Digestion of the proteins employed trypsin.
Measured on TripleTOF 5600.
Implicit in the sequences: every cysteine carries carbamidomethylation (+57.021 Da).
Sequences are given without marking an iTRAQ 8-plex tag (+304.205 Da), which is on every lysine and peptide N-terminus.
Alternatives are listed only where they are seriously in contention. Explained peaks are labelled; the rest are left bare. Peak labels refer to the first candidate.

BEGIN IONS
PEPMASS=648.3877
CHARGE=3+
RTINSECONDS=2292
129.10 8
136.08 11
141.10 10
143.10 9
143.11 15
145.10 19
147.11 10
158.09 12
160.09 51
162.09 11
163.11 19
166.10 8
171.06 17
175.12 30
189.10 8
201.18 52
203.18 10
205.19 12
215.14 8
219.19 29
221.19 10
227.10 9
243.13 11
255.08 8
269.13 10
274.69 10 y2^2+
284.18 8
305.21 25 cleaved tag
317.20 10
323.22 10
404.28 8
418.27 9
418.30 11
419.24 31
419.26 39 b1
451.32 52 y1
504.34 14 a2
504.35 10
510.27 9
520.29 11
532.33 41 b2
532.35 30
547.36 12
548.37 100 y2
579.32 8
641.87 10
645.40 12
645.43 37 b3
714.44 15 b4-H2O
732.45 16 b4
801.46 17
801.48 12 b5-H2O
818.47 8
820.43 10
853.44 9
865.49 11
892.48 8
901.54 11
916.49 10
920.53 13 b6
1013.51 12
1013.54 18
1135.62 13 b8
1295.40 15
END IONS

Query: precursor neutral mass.
In daltons, 1942.141, from (m/z − 1.00728) × 3.

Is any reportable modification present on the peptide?
The answer is no.

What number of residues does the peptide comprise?
It contains 12 residues.

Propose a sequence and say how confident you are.
NLLSSTQSFIPK, highly likely

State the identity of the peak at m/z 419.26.
m/z: 419.26 | Ion: b1 | Description: the first residue (N), charge 1+

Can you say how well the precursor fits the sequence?
The calculated m/z comes out at 648.3856, for an error of +3.3 ppm.

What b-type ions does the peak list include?
b1, b2, b3, b4, b6 and b8.